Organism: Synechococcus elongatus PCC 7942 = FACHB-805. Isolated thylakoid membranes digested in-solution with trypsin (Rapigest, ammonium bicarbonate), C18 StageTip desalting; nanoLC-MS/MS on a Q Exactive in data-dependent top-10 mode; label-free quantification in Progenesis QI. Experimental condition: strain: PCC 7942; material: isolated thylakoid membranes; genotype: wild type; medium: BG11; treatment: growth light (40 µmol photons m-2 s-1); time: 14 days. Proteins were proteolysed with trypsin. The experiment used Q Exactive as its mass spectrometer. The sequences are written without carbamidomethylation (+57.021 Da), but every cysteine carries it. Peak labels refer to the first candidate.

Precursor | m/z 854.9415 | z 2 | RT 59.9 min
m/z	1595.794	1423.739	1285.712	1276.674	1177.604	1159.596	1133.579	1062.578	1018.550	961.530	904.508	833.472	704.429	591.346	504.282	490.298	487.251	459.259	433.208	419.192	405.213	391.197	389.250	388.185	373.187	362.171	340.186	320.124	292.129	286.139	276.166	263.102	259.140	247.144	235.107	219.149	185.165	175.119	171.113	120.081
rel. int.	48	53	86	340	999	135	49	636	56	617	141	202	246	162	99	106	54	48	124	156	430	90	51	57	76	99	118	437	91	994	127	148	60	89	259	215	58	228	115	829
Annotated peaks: 120.081 is Imm-F, 171.113 is b2, 175.119 is y1, 219.149 is internal-FV-CO, 235.107 is internal-DF-CO, 247.144 is internal-FV, 259.140 is y2-NH3, 263.102 is internal-DF, 276.166 is y2, 286.139 is b3, 320.124 is internal-GDF, 362.171 is internal-DFV, 389.250 is y3, 405.213 is a4, 419.192 is internal-GDFV, 433.208 is b4, 490.298 is y4, 591.346 is y5, 704.429 is y6, 833.472 is y7, 904.508 is y8, 961.530 is y9, 1062.578 is y10, 1159.596 is y11-H2O, 1177.604 is y11, 1276.674 is y12, 1423.739 is y13, 1595.794 is y15
Hits:
* IGDFVDTGAELTTITR, secure
Chemical formula: C74H121N19O27; Precursor error: +0.3 ppm; Matched intensity: 90%; Protein: Secretion protein HlyD (Synpcc7942_2368, Q31KM1); Taxon: Synechococcus elongatus; Measured neutral mass: 1707.868 Da; Residues whose order the peaks leave open: none